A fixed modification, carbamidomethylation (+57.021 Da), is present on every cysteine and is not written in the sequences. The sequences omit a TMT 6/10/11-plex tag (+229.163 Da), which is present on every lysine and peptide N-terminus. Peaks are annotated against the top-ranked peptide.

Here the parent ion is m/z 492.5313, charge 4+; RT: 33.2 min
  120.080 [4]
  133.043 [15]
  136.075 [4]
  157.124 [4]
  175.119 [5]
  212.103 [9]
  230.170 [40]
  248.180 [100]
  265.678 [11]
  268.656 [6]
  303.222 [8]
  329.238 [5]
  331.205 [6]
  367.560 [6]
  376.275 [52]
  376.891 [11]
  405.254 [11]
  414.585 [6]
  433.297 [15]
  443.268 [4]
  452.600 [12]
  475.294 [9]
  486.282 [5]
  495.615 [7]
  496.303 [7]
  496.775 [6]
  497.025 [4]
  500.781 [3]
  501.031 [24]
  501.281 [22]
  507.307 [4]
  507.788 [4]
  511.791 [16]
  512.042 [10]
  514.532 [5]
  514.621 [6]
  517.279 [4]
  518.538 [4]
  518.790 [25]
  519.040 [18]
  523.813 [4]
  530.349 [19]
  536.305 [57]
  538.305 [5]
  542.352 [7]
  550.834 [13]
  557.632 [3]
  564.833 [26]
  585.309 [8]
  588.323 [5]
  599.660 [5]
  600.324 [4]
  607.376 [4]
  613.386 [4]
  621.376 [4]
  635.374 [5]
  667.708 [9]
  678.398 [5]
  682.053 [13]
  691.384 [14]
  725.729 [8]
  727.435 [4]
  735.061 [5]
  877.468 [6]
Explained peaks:
230.170 → cleaved tag
265.678 → y3^2
329.238 → b1
376.275 → y1
433.297 → y2
530.349 → y3
542.352 → b3
613.386 → b4
727.435 → b5
Peptide call: VVNANQNASPNVPGK (prob. 99%)
Precursor mass error: -2.1 ppm; Intensity explained: 21%; Bond coverage: 7 of 14; Taxon: Homo sapiens; Observed mass: 1966.096 Da; Residues the ladder does not order: V2-N3, Q6-V12

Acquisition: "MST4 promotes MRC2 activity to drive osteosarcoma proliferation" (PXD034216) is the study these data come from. Sample origin: Homo sapiens. Sample conditions: strain: SaOS-2; material: osteosarcoma cells; tmt mix: MST4 overexpression and empty vector control, three replicates each. Protease: trypsin. Instrument = Orbitrap Fusion; fragmentation = HCD.